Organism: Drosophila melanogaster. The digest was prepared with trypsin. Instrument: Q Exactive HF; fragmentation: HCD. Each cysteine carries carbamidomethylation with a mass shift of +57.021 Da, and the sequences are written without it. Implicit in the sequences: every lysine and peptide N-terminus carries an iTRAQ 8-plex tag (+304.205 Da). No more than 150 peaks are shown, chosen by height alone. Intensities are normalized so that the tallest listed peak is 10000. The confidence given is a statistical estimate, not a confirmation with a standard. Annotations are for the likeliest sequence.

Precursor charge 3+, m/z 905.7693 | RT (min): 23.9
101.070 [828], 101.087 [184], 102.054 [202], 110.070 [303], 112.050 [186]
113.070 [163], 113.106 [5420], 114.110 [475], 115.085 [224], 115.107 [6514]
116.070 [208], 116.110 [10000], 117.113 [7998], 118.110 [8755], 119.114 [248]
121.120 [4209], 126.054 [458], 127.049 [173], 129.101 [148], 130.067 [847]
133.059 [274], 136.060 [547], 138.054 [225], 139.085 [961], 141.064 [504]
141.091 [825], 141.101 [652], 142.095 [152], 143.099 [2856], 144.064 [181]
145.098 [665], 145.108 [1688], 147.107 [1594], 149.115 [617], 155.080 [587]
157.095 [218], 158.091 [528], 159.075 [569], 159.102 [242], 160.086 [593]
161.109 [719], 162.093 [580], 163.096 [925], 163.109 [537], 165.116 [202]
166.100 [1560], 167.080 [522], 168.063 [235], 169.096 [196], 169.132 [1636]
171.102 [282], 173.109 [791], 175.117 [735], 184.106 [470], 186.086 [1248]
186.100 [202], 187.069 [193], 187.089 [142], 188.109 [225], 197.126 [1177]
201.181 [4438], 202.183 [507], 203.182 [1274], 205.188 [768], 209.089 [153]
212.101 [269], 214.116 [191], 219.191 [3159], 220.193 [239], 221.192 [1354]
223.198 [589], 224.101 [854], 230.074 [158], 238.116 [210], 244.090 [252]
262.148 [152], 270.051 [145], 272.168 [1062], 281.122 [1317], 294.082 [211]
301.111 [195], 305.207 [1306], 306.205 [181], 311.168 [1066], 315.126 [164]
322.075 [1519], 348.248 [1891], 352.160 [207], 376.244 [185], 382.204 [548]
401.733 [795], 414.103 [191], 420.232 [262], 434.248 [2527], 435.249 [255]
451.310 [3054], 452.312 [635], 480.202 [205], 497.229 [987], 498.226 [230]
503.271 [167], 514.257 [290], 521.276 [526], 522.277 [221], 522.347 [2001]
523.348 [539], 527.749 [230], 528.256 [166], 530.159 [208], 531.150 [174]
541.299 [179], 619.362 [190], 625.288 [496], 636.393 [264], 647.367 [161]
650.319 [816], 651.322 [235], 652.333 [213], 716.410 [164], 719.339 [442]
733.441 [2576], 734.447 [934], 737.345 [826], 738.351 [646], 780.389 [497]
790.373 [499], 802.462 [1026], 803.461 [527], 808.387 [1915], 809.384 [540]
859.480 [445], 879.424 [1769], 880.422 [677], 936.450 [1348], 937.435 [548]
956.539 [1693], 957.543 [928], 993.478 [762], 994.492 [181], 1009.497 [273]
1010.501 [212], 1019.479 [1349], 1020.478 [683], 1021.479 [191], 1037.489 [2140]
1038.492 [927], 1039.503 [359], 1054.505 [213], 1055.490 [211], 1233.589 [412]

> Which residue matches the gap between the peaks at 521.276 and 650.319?
The interval measures 129.043 and matches glutamate (E), residue mass 129.043.

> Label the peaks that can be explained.
451.310: y1 +K
522.347: y2 +A
636.393: y3 +N
733.441: y4 +P
1054.505: y7 +PGS[Phospho]
527.749: y7^2
434.248: b1 +E
521.276: b2 +S
650.319: b3 +E
737.345: b4 +S
808.387: b5 +A
879.424: b6 +A
936.450: b7 +G
1037.489: b8 +T
619.362: y3-NH3
716.410: y4-NH3
802.462: y5-H3PO4
401.733: y5-H3PO4^2
859.480: y6-H3PO4
956.539: y7-H3PO4
503.271: b2-H2O
719.339: b4-H2O
790.373: b5-H2O
1019.479: b8-H2O
780.389: a5
1009.497: a8
301.111: internal NAD
311.168: internal PVN
315.126: internal ADQ
322.075: internal PGS[Phospho]
382.204: internal PVNA
497.229: internal PVNAD
625.288: internal PVNADQ
101.070: Imm-Q
102.054: Imm-E
305.207: cleaved tag
113.106: reporter
114.110: reporter
115.107: reporter
116.110: reporter
117.113: reporter
118.110: reporter
119.114: reporter
121.120: reporter
435.249: b1 iso1
452.312: y1 iso1
522.277: b2 iso1
523.348: y2 iso1
651.322: b3 iso1
734.447: y4 iso1
738.351: b4 iso1
803.461: y5-H3PO4 iso1
809.384: b5 iso1
880.422: b6 iso1
957.543: y7-H3PO4 iso1
1010.501: a8 iso1
1020.478: b8-H2O iso1
1021.479: b8-H2O iso2
1038.492: b8 iso1
1039.503: b8 iso2

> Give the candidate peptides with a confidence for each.
ESESAAGTPVNADQPGS[Phospho]PNAK
Estimated probability: 99%
Runners-up: -